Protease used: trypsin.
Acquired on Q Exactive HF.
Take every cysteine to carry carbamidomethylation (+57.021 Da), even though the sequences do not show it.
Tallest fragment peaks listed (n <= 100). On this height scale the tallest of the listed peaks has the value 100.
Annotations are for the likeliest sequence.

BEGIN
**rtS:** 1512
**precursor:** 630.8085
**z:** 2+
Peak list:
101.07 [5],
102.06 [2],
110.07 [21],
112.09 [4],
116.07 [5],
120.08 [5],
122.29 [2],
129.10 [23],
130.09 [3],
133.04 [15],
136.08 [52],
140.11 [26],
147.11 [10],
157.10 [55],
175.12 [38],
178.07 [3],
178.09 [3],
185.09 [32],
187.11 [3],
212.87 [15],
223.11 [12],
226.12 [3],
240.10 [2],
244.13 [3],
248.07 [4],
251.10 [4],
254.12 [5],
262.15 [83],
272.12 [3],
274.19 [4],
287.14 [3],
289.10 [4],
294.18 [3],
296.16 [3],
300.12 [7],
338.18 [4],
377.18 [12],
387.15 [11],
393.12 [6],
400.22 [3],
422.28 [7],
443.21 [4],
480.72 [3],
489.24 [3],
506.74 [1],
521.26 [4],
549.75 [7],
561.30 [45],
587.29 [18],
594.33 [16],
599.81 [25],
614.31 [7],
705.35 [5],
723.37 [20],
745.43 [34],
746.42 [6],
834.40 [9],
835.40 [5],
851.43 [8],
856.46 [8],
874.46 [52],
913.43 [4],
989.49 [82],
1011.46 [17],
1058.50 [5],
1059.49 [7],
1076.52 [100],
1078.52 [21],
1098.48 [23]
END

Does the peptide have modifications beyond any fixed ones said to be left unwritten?
Yes. What should be reported: propionylation on K6 and propionylation on K7.

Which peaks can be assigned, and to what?
175.12 -> y1 | 262.15 -> y2 | 377.18 -> y3 | 561.30 -> y4 | 745.43 -> y5 | 874.46 -> y6 | 989.49 -> y7 | 1076.52 -> y8 | 587.29 -> y9 2+ | 185.09 -> b2 | 272.12 -> b3 | 387.15 -> b4 | 856.46 -> y6-H2O | 1058.50 -> y8-H2O | 1059.49 -> y8-NH3 | 254.12 -> b3-H2O | 157.10 -> a2 | 244.13 -> a3 | 300.12 -> internal PSD | 102.06 -> imm E | 112.09 -> imm R-NH3

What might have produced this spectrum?
1. SPSDEK(+56.03)K(+56.03)DSR, probability 90%

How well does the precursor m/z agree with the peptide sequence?
The mass error is +2.4 ppm, as the calculated m/z is 630.8070.

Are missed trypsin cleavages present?
No.